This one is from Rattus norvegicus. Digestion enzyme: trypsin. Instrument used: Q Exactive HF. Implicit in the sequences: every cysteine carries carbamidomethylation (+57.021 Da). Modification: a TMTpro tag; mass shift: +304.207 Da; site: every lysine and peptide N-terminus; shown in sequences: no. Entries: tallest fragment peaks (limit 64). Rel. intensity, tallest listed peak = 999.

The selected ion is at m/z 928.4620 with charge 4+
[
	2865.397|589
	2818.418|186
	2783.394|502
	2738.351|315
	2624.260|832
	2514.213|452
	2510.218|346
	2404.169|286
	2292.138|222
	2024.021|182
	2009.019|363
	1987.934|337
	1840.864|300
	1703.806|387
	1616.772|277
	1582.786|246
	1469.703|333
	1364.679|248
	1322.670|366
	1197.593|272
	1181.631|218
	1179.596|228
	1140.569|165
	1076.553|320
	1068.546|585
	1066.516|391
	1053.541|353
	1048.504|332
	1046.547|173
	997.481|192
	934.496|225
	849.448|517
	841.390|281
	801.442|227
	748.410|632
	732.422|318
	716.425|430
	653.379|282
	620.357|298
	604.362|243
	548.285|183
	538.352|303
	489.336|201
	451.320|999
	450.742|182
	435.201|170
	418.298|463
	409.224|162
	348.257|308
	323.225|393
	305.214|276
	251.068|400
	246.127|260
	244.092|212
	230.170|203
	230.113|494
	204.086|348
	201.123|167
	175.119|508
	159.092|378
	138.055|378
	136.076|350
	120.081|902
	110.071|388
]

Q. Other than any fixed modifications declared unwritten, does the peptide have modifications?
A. No.

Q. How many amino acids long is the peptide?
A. Peptide length = 32 residues.

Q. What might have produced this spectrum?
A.
- LSDQCTGLQGFLVFHSFGGGTGSGFTSLLMER - very high, 99%

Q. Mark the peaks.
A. y1 = 175.119 | y3 = 435.201 | y4 = 548.285 | y7 = 849.448 | y9 = 1053.541 | y10 = 1140.569 | y11 = 1197.593 | y15 = 1469.703 | y16 = 1616.772 | y17 = 1703.806 | y18 = 1840.864 | y19 = 1987.934 | y23 = 2404.169 | b1 = 418.298 | b3 = 620.357 | b4 = 748.410 | b7 = 1066.516 | b8 = 1179.596 | b10 = 1364.679 | b7-H2O = 1048.504 | Imm-H = 110.071 | Imm-F = 120.081 | whole tag = 305.214

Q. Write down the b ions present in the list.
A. b1, b3, b4, b7, b8 and b10.